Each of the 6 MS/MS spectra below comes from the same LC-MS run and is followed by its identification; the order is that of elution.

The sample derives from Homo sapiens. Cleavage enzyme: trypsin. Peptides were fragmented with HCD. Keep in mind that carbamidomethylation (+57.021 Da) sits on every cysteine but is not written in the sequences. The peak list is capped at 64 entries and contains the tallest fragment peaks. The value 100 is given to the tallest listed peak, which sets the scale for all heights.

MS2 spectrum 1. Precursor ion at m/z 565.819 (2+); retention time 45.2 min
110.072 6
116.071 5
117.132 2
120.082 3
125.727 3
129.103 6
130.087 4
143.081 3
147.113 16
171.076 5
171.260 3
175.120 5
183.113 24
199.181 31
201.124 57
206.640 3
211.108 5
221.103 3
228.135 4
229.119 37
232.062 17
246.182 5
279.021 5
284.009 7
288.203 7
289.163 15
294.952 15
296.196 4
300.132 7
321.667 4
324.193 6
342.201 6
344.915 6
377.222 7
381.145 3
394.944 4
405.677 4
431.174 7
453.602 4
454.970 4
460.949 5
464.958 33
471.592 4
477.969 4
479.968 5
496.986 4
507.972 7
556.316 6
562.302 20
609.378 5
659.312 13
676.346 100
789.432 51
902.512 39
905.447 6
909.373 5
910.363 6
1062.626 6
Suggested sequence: EVLINGQMVK
Confidence in the match: 0.99
Backbone bonds with an ion: 7 of 9; Observed mass: 1129.623 Da; Stretches of unproven order: E1-V2, G6-Q7
Matched peaks: y1-H2O = 129.10, y1-NH3 = 130.09, y1 = 147.11, a2 = 201.12, b2-H2O = 211.11, internal-IN = 228.14, b2 = 229.12, y2 = 246.18, internal-NGQ = 300.13, b3-H2O = 324.19, b3 = 342.20, y3 = 377.22, internal-NGQM = 431.17, y5 = 562.30, y6-NH3 = 659.31, y6 = 676.35, y7 = 789.43, y8 = 902.51

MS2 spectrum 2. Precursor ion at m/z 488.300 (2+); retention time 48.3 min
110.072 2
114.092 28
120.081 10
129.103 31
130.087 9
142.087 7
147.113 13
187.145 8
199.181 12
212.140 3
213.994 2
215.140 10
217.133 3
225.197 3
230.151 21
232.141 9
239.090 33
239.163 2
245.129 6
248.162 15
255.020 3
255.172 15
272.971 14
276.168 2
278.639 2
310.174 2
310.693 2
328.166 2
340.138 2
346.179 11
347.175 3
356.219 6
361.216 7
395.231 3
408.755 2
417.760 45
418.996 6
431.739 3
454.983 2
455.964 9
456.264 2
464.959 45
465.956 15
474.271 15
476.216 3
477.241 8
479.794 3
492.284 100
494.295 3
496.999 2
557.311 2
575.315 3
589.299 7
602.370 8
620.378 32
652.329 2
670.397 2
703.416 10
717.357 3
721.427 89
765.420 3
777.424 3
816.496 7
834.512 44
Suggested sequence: [+42.0106]-VITKPFTK
Confidence in the match: 0.99
Backbone bonds with an ion: 7 of 7; Observed mass: 974.585 Da; Stretches of unproven order: none
Matched peaks: a1 = 114.09, imm. F = 120.08, y1-H2O = 129.10, y1-NH3 = 130.09, b1 = 142.09, y1 = 147.11, internal-IT-CO = 187.15, internal-IT = 215.14, internal-PF-CO = 217.13, y2-H2O = 230.15, internal-PF = 245.13, y2 = 248.16, b2 = 255.17, y5 2+ = 310.69, internal-PFT-H2O = 328.17, internal-PFT = 346.18, b3 = 356.22, y6 2+ = 361.22, y3 = 395.23, y7-H2O 2+ = 408.76, y7 2+ = 417.76, y4-H2O = 474.27, y4 = 492.28, y5-H2O = 602.37, y5 = 620.38, y6-H2O = 703.42, y6 = 721.43, y7-H2O = 816.50, y7 = 834.51

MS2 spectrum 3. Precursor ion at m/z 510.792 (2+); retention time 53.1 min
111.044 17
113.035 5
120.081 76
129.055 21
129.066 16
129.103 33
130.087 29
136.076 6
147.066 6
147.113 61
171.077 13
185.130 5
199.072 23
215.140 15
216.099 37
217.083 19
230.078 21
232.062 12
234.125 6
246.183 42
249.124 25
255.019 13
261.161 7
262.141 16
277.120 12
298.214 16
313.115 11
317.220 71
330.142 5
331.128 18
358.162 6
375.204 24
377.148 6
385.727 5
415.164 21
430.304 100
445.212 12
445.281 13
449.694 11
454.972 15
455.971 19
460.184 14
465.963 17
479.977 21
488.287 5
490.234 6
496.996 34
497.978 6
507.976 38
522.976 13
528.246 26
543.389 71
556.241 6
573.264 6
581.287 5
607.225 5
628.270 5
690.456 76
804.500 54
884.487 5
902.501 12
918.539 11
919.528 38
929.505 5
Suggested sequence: TN[+0.9840]NFIIAVK
Confidence in the match: 0.95
Backbone bonds with an ion: 8 of 8; Observed mass: 1019.569 Da; Stretches of unproven order: none
Matched peaks: imm. F = 120.08, y1-H2O = 129.10, y1-NH3 = 130.09, y1 = 147.11, internal-IA = 185.13, b2-H2O = 199.07, b2 = 217.08, internal-N[+0.9840]N = 230.08, y2 = 246.18, internal-FI = 261.16, internal-IIA = 298.21, b3-H2O = 313.12, y3 = 317.22, b3 = 331.13, internal-NFI = 375.20, internal-N[+0.9840]NF = 377.15, y4 = 430.30, internal-FIIA = 445.28, b4-H2O = 460.18, internal-NFII = 488.29, internal-N[+0.9840]NFI = 490.23, y5 = 543.39, b5-H2O = 573.26, y6 = 690.46, y7 = 804.50, y8-NH3 = 902.50, y8 = 919.53

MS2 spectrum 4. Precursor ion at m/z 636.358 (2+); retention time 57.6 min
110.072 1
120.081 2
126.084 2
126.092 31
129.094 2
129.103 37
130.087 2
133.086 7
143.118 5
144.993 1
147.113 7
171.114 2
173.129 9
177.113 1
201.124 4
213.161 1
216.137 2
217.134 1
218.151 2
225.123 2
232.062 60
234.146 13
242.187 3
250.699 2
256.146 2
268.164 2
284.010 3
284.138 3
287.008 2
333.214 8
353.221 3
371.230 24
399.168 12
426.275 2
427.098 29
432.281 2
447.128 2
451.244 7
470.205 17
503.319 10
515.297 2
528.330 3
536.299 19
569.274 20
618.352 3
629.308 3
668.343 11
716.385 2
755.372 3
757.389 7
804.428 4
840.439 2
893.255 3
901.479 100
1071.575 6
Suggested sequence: [+42.0106]-SLKPWDAVVSK
Confidence in the match: 0.85
Other possibilities: SLK[+42.0106]PWDAVVSK (prob. 0.15)
Backbone bonds with an ion: 9 of 10; Observed mass: 1270.701 Da; Stretches of unproven order: S1-L2
Matched peaks for the leading candidate: y1-H2O = 129.10, y1-NH3 = 130.09, y1 = 147.11, y2-H2O = 216.14, b2-H2O = 225.12, y2 = 234.15, y3 = 333.21, b3-H2O = 353.22, b3 = 371.23, internal-PWD = 399.17, y4 = 432.28, y8 2+ = 451.24, internal-PWDA = 470.21, y5 = 503.32, y9 2+ = 515.30, internal-PWDAV = 569.27, y6 = 618.35, internal-PWDAVV = 668.34, y7 = 804.43, y8 = 901.48

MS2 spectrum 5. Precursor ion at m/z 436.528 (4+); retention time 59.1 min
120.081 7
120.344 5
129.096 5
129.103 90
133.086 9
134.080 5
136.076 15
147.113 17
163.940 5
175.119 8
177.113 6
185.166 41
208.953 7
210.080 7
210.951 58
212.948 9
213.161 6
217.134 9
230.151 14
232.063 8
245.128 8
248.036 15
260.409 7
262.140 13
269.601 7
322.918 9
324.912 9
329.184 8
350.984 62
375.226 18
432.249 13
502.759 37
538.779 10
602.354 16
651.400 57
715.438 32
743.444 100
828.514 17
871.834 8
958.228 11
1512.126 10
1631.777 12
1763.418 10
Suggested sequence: VITKPFTKLIVQLDK
Confidence in the match: 0.99
Backbone bonds with an ion: 8 of 14; Observed mass: 1742.083 Da; Stretches of unproven order: V1-I2, T3-K4, P5-K8, V11-Q12
Matched peaks: imm. F = 120.08, y1-H2O = 129.10, y1 = 147.11, a2 = 185.17, b2 = 213.16, y2 = 262.14, y3 = 375.23, y5 = 602.35, y11 2+ = 651.40, y6 = 715.44, y7 = 828.51

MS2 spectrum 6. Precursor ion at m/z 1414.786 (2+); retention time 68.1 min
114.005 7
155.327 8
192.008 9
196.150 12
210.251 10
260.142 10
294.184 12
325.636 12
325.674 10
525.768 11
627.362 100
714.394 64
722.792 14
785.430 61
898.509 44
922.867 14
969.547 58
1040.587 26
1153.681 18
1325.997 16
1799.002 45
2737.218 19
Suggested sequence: AYPLTLGSNIGTTTTAILAALASPGNALR
Confidence in the match: 0.90
Backbone bonds with an ion: 8 of 28; Observed mass: 2827.557 Da; Stretches of unproven order: A1-I10, G11-I17, P24-R29
Matched peaks: y6 = 627.36, y7 = 714.39, y8 = 785.43, y9 = 898.51, y10 = 969.55, y11 = 1040.59, y12 = 1153.68, y19 = 1799.00